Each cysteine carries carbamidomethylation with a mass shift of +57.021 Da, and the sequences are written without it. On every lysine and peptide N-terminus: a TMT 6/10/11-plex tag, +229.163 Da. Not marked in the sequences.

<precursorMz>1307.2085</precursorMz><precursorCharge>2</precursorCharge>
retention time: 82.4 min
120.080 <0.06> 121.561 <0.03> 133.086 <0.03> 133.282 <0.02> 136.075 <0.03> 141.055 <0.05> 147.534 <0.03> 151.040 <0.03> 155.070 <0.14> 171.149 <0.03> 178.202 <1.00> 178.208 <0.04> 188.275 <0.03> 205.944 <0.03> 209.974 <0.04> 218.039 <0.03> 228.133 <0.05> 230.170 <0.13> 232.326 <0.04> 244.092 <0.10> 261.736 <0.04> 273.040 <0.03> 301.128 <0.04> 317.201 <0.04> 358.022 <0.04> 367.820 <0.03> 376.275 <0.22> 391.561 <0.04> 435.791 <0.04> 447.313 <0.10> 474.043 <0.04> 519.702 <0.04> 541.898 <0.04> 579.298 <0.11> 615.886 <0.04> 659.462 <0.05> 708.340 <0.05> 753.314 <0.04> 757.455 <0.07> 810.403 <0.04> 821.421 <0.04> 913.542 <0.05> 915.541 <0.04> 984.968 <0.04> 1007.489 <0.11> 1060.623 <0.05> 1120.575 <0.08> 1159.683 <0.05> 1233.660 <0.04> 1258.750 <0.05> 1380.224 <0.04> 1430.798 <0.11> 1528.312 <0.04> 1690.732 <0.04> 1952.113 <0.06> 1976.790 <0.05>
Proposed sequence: SFDELGEIIQSVYEDLVAK
ID confidence: 0.99
Molecular formula: C113[13C]8H191N23[15N]2O38 | Calculated monoisotopic mass: 2612.3991 Da | Precursor error: +1.3 ppm | Backbone bonds with an ion: 10 of 18 | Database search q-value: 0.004 | Precursor neutral mass: 2612.402 Da
Marked peaks: imm F at 120.080, imm Y at 136.075, cleaved tag at 230.170, b1+ at 317.201, y1+ at 376.275, y2+ at 447.313, b3+ at 579.298, y4+ at 659.462, b4+ at 708.340, b5+ at 821.421, b7+ at 1007.489, b8+ at 1120.575, b9+ at 1233.660

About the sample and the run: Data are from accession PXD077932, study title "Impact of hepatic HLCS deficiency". Taxonomy: Mus musculus. Sample conditions: run type: fraction series; material: liver; genotype: Hlcs floxed; time: 24 h fasted; tmt mix: eGFP-injected control and iCre-injected Hlcs liver knockout; fraction: 11. Protein cleavage by trypsin. Fragment spectra were generated by HCD and measured on Orbitrap Fusion Lumos.